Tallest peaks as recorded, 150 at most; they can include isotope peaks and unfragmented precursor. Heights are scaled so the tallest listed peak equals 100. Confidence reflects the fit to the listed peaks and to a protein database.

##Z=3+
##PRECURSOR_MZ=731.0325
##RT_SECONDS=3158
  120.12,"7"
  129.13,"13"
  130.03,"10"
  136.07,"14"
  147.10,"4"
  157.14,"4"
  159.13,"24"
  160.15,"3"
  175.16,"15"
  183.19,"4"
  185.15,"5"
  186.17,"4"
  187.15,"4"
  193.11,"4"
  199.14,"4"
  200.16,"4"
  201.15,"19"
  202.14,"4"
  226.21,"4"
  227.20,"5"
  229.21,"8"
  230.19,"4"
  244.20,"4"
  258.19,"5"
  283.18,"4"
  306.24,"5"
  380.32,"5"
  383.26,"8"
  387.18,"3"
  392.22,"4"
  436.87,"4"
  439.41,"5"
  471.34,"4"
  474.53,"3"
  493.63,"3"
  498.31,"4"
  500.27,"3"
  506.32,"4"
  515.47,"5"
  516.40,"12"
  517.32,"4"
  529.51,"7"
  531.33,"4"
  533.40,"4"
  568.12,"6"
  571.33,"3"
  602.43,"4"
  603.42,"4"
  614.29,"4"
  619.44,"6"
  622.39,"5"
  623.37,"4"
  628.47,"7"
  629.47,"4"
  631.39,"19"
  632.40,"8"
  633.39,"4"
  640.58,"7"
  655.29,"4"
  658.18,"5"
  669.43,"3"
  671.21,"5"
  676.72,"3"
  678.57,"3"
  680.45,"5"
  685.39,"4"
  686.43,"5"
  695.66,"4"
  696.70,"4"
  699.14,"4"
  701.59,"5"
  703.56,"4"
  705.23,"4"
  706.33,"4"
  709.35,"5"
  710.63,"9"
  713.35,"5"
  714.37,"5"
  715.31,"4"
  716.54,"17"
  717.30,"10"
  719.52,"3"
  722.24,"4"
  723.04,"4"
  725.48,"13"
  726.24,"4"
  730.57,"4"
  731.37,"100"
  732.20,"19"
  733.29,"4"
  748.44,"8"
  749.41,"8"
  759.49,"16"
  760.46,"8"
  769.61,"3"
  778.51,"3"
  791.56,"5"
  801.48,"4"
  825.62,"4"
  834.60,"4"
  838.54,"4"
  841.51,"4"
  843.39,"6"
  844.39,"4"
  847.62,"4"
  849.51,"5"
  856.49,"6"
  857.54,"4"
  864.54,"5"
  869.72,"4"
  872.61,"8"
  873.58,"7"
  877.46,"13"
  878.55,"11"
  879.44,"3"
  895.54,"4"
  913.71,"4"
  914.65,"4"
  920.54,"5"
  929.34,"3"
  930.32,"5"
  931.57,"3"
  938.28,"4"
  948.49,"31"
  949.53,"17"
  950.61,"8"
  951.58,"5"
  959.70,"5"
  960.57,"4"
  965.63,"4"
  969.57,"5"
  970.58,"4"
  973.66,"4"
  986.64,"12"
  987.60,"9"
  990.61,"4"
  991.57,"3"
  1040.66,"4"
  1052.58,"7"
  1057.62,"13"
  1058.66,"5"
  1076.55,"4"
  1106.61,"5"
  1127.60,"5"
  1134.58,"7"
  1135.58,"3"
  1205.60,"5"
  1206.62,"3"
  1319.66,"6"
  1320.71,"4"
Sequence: RYE[+57.0215]LEEAWANLKDQAAAR
Confidence in the match: low
Lower-ranked matches: [+57.0215]-RYELEEAWANLKDQAAAR (very low)
Too few site-determining ions to place the modification firmly.
Observed mass: 2190.076 Da
Ion assignments for the leading candidate: 948.49 b7, 159.13 imm(W), 631.39 y6, 949.53 b7 M+1, 759.49 y7, 175.16 y1, 136.07 imm(Y), 877.46 b6, 129.13 a1, 1057.62 y10, 725.48 prec-H2O^3, 516.40 y5, 986.64 y9, 987.60 y9 M+1, 760.46 y7 M+1, 872.61 y8, 632.40 y6 M+1, 229.21 y2-NH3, 748.44 b5, 1134.58 b8, 529.51 y10^2, 619.44 b4, 1319.66 b10, 658.18 y12^2, 1058.66 y10 M+1, 1205.60 b9, 622.39 y11^2, 838.54 b13^2, 938.28 b15^2, 603.42 b9^2, 1320.71 b10 M+1, 517.32 y5 M+1, 498.31 y5-H2O, 157.14 y1-H2O, 506.32 b3, 973.66 b16^2, 1206.62 b9 M+1, 1135.58 b8 M+1

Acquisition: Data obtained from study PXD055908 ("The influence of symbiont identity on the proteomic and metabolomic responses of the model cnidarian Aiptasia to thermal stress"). Species of origin: Exaiptasia diaphana. Sample conditions: material: host tissue fraction (symbionts removed). Protein cleavage by trypsin. The instrument was Orbitrap Fusion Lumos, and the fragmentation method was HCD. Fragment m/z values are accurate only to about 0.5.